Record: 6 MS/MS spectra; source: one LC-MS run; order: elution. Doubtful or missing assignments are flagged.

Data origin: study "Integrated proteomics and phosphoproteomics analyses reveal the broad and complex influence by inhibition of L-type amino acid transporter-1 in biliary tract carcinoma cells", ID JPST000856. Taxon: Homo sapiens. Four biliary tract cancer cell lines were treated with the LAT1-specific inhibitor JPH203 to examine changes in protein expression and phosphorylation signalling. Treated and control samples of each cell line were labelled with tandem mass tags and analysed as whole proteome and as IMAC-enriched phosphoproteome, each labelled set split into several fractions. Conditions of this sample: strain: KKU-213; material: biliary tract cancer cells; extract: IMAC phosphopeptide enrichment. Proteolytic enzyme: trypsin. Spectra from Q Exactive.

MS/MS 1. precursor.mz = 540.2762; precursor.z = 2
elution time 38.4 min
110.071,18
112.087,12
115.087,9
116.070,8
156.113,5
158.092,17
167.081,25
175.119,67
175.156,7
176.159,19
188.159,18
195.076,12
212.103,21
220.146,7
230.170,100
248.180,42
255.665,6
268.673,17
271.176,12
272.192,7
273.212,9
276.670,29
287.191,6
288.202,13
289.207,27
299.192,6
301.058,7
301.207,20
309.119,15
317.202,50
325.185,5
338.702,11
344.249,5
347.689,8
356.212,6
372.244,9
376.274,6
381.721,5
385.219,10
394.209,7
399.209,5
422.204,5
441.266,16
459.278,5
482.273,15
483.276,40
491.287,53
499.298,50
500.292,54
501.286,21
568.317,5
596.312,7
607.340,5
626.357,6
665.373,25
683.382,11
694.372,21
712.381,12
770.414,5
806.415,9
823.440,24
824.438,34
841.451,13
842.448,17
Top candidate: [+229.1629]-SPS[+79.9663]PNIR
Certainty: 99%
PTMs: a TMT 6/10/11-plex tag on the N-terminus and phosphorylation on S3
Backbone bonds with an ion: 4 of 6
Organism: Homo sapiens
Annotated peaks: 112.087: imm R-NH3 | 158.092: y1-NH3 | 175.119: y1 | 230.170: tag ion | 271.176: y2-NH3 | 288.202: y2 | 289.207: a1 | 317.202: b1 | 325.185: PNI internal | 385.219: y3-NH3 | 482.273: y4-NH3 | 483.276: b3-H3PO4 | 491.287: p-H3PO4++ | 499.298: y4 | 568.317: y5-H3PO4 | 665.373: y6-H3PO4 | 694.372: b5-H3PO4

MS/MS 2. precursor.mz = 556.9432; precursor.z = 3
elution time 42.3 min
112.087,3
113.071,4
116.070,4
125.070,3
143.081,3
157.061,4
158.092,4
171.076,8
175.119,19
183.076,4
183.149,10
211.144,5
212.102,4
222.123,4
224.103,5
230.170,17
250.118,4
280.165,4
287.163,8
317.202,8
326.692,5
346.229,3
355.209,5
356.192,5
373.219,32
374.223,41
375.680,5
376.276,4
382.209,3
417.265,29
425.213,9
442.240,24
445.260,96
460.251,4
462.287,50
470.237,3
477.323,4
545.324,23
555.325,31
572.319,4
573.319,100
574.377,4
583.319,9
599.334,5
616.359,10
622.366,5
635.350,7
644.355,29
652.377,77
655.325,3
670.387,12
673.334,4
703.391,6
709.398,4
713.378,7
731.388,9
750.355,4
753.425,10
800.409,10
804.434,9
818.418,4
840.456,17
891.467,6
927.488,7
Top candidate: [+229.1629]-SGAQASSTPLS[+79.9663]PTR
Certainty: 99%
PTMs: a TMT 6/10/11-plex tag on the N-terminus and phosphorylation on S11
Backbone bonds with an ion: 10 of 13
Organism: Homo sapiens
Annotated peaks: 112.087: imm R-NH3 | 158.092: y1-NH3 | 175.119: y1 | 183.149: PL-CO internal | 211.144: PL internal | 230.170: tag ion | 317.202: b1 | 326.692: y6-H3PO4++ | 346.229: a2 | 355.209: y3-H2O | 356.192: y3-NH3 | 373.219: y3 | 374.223: b2 | 375.680: y6++ | 417.265: a3 | 442.240: y4-H3PO4 | 445.260: b3 | 545.324: a4 | 555.325: y5-H3PO4 | 573.319: b4 | 616.359: a5 | 644.355: b5 | 652.377: y6-H3PO4 | 703.391: a6 | 713.378: b6-H2O | 731.388: b6 | 750.355: y6 | 753.425: y7-H3PO4 | 800.409: b7-H2O | 818.418: b7 | 840.456: y8-H3PO4 | 927.488: y9-H3PO4

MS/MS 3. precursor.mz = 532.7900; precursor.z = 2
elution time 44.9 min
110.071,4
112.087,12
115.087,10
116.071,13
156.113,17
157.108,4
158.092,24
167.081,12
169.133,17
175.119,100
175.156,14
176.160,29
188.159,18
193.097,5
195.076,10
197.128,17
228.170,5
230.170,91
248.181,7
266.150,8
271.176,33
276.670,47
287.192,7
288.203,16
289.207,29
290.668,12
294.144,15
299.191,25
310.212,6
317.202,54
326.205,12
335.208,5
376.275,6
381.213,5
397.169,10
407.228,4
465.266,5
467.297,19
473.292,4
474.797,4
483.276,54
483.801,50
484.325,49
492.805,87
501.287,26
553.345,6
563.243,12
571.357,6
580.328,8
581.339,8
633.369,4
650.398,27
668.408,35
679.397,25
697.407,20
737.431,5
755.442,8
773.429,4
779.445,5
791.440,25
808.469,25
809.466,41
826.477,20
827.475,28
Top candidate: [+229.1629]-S[+79.9663]PSPVLR
Certainty: 90%
Alternative assignments: [+229.1629]-SPS[+79.9663]PVLR 10%
These differ only in where the modification sits.
PTMs: a TMT 6/10/11-plex tag on the N-terminus and phosphorylation on S1
Backbone bonds with an ion: 5 of 6
Organism: Homo sapiens
Annotated peaks for the first candidate: 112.087: imm R-NH3 | 157.108: y1-H2O | 158.092: y1-NH3 | 175.119: y1 | 230.170: tag ion | 271.176: y2-NH3 | 288.203: y2 | 310.212: PVL internal | 381.213: PSPV internal | 397.169: b1 | 467.297: y4-NH3 | 483.276: b3-H3PO4 | 483.801: p-H3PO4++ | 484.325: y4 | 553.345: y5-H2O | 563.243: b3-H2O | 571.357: y5 | 580.328: b4-H3PO4 | 650.398: y6-H2O | 668.408: y6 | 679.397: b5-H3PO4

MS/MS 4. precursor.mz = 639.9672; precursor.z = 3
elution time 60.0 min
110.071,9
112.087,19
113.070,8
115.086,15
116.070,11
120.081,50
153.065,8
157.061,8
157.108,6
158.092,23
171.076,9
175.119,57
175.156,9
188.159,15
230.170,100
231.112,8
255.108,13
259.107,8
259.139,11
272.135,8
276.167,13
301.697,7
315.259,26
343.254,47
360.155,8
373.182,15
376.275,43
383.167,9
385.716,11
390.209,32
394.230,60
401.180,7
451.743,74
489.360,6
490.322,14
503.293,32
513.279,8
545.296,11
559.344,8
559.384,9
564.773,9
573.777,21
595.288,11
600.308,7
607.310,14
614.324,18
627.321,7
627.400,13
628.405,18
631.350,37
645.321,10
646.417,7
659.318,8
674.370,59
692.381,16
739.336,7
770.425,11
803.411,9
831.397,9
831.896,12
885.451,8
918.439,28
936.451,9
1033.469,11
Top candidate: [+229.1629]-LFS[+79.9663]DEDDRQINTR
Certainty: 99%
PTMs: a TMT 6/10/11-plex tag on the N-terminus and phosphorylation on S3
Backbone bonds with an ion: 10 of 12
Organism: Homo sapiens
Annotated peaks: 112.087: imm R-NH3 | 120.081: imm F | 157.108: y1-H2O | 158.092: y1-NH3 | 175.119: y1 | 230.170: tag ion | 259.139: y2-NH3 | 272.135: DR internal | 276.167: y2 | 315.259: a1 | 343.254: b1 | 373.182: y3-NH3 | 385.716: y6-NH3++ | 390.209: y3 | 394.230: y6++ | 451.743: y7++ | 490.322: b2 | 503.293: y4 | 513.279: DRQI internal | 559.344: b3-H3PO4 | 564.773: y9-H2O++ | 573.777: y9++ | 595.288: b8-H3PO4++ | 607.310: p-H3PO4+++ | 614.324: y5-NH3 | 631.350: y5 | 659.318: b9-H3PO4++ | 674.370: b4-H3PO4 | 739.336: y12-H3PO4++ | 770.425: y6-NH3 | 803.411: b5-H3PO4 | 885.451: y7-NH3 | 918.439: b6-H3PO4 | 1033.469: b7-H3PO4

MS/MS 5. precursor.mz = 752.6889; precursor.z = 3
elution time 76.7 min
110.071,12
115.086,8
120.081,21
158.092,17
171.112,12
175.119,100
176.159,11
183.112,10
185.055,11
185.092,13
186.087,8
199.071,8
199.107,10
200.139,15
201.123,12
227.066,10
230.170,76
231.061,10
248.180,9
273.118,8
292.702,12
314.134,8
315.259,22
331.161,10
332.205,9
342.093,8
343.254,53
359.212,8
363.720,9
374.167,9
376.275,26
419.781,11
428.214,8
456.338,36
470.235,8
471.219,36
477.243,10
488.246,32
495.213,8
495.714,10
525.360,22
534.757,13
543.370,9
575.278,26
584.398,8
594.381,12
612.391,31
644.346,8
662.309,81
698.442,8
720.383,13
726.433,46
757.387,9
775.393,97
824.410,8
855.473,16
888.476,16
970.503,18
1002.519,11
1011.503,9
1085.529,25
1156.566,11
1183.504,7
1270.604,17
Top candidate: [+229.1629]-LLSS[+79.9663]NEDDANILSSPTDR
Certainty: 90%
Alternative assignments: [+229.1629]-LLS[+79.9663]SNEDDANILSSPTDR 10%
These differ only in where the modification sits.
PTMs: a TMT 6/10/11-plex tag on the N-terminus and phosphorylation on S4
Backbone bonds with an ion: 12 of 17
Organism: Homo sapiens
Annotated peaks for the first candidate: 158.092: y1-NH3 | 171.112: PT-CO internal | 175.119: y1 | 183.112: LS-H2O internal | 185.092: SP internal | 186.087: AN internal | 199.107: PT internal | 201.123: LS internal | 230.170: tag ion | 231.061: DD internal | 273.118: y2-NH3 | 314.134: PTD internal | 315.259: a1 | 343.254: b1 | 374.167: y3-NH3 | 456.338: b2 | 470.235: y4-H2O | 471.219: y4-NH3 | 488.246: y4 | 525.360: b3-H2O | 543.370: b3 | 575.278: y5 | 612.391: b4-H3PO4 | 662.309: y6 | 726.433: b5-H3PO4 | 757.387: y7-H2O | 775.393: y7 | 824.410: b5 | 855.473: b6-H3PO4 | 888.476: y8 | 970.503: b7-H3PO4 | 1002.519: y9 | 1085.529: b8-H3PO4 | 1156.566: b9-H3PO4 | 1183.504: b8 | 1270.604: b10-H3PO4

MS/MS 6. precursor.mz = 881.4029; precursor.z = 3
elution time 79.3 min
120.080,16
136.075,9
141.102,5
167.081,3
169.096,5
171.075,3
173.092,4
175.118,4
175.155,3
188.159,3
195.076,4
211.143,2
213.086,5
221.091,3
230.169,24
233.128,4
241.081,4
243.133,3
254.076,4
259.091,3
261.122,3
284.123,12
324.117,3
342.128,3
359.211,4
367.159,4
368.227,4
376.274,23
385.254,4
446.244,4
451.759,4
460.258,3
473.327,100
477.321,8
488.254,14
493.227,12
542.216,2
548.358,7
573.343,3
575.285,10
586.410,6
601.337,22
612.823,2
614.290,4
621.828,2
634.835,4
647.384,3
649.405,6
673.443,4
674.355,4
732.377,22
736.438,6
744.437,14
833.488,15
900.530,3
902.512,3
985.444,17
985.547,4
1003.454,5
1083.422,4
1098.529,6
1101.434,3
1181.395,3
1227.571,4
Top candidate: [+229.1629]-EELMS[+79.9663]SDLEETAGS[+79.9663]TSIPK[+229.1629]
Certainty: 40%
Alternative assignments: [+229.1629]-EELMS[+79.9663]SDLEETAGST[+79.9663]SIPK[+229.1629] 20%; [+229.1629]-EELMSS[+79.9663]DLEETAGS[+79.9663]TSIPK[+229.1629] 10%; [+229.1629]-EELMS[+79.9663]SDLEET[+79.9663]AGSTSIPK[+229.1629] 10%
These differ only in where the modification sits.
Organism: Homo sapiens
Annotated peaks for the first candidate: 173.092: TA internal | 211.143: IP internal | 230.169: tag ion | 241.081: EE-H2O internal | 243.133: EL internal | 259.091: EE internal | 359.211: b1 | 376.274: y1 | 460.258: a2 | 473.327: y2 | 488.254: b2 | 573.343: a3 | 586.410: y3 | 601.337: b3 | 673.443: y4 | 732.377: b4 | 900.530: y7-H3PO4 | 1003.454: b7-H3PO4 | 1083.422: b7-H2O | 1101.434: b7